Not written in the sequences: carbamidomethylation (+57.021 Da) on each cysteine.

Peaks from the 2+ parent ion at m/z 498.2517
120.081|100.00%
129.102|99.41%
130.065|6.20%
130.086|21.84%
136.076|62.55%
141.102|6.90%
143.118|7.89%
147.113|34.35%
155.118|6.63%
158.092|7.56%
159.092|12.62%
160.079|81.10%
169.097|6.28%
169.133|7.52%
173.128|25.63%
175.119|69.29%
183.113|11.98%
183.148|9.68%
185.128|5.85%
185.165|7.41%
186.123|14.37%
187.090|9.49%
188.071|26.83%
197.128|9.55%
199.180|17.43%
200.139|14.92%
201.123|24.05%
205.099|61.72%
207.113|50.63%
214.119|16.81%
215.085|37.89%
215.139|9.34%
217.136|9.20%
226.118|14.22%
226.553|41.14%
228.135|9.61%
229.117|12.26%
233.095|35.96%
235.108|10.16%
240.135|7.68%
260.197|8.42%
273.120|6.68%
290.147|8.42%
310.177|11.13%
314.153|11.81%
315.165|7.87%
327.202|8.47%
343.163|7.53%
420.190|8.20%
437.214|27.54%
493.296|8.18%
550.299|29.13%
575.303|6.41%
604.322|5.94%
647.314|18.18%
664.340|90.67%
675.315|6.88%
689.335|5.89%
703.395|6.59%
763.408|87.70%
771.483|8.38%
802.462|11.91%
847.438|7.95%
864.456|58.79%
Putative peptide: MTVNLFDR
Est. probability: 0.99
Mass error: -1.8 ppm; Bond coverage: 7 of 7; Protein: Glycosyltransferase (Ferpe_0179, H9U9Y7); Protein positions: 67-74; Species: Fervidobacterium pennivorans
Annotation: imm. F (120.081), y1-NH3 (158.092), int. TV-CO (173.128), y1 (175.119), int. TV-H2O (183.113), int. VN-CO (186.123), int. NL-CO (200.139), int. TV (201.123), a2 (205.099), int. VN (214.119), b2-H2O (215.085), int. NL (228.135), b2 (233.095), y2-NH3 (273.120), y2 (290.147), b3-H2O (314.153), int. TVN (315.165), int. VNL (327.202), y3-NH3 (420.190), y3 (437.214), y4 (550.299), y5-NH3 (647.314), y5 (664.340), b6-NH3 (689.335), y6 (763.408), y7 (864.456)

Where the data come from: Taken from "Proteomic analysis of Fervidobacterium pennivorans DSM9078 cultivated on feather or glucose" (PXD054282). Sample: Fervidobacterium pennivorans DSM 9078. Conditions of this sample: strain: DSM 9078; genome: CP003260. The digest was prepared with trypsin. Mass spectrometer: Orbitrap Exploris 480.